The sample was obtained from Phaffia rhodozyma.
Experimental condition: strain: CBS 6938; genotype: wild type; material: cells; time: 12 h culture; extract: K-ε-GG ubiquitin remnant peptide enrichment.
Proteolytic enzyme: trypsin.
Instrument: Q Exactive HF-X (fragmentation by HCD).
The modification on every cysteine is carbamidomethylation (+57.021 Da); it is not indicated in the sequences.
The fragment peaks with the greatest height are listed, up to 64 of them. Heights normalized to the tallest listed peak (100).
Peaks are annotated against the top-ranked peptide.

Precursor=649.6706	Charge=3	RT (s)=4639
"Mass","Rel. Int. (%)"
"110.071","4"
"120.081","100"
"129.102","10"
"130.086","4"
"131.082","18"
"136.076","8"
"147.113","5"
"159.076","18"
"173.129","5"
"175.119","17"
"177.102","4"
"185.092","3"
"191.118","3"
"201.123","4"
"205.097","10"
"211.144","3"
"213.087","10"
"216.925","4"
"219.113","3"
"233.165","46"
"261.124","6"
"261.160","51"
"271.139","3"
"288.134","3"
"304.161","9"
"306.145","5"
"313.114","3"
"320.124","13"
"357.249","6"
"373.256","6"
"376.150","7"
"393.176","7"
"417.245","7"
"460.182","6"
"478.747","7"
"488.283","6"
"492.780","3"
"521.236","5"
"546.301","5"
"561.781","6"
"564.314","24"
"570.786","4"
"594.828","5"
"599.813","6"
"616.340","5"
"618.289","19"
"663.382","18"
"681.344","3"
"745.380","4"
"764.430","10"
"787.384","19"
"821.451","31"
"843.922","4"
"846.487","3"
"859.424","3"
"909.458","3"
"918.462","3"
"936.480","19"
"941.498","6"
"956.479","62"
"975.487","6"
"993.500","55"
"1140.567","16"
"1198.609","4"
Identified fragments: immonium F at 120.081, immonium Y at 136.076, y_1 at 175.119, PD-CO internal at 185.092, LP internal at 211.144, PD internal at 213.087, a_2 at 233.165, b_2 at 261.160, y_3 at 373.256, PDY internal at 376.150, y_8++ at 478.747, y_4 at 488.283, DYK[+114.0429] internal at 521.236, y_9++ at 599.813, y_5 at 616.340, PDYK[+114.0429] internal at 618.289, y_10++ at 681.344, y_6 at 745.380, y_12++ at 787.384, y_13++ at 843.922, y_7 at 859.424, y_8 at 956.479, y_9 at 1198.609
First choice: LFLPDYK[+114.0429]PNEQDVVR - confident, 99%
Mods: a diglycine remnant of ubiquitin on K7
Molecular formula: C88H135N23O27
Bond coverage: 11 of 14
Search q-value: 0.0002
Source protein: Guanine nucleotide-binding protein alpha-2 subunit (A0A0F7SHS9)
Position in protein: 162-176
Protein's organism: Phaffia rhodozyma
Order not shown by the fragments: L1-F2, P4-D5
Another precursor seems to contribute: SAFGDGTVFIER [z=2] - b_2 at 159.076, y_2 at 304.161, b_3 at 306.145, y_3 at 417.245, y_4 at 564.314, y_5 at 663.382, y_6 at 764.430, y_7 at 821.451, y_8 at 936.480, y_9 at 993.500, y_10 at 1140.567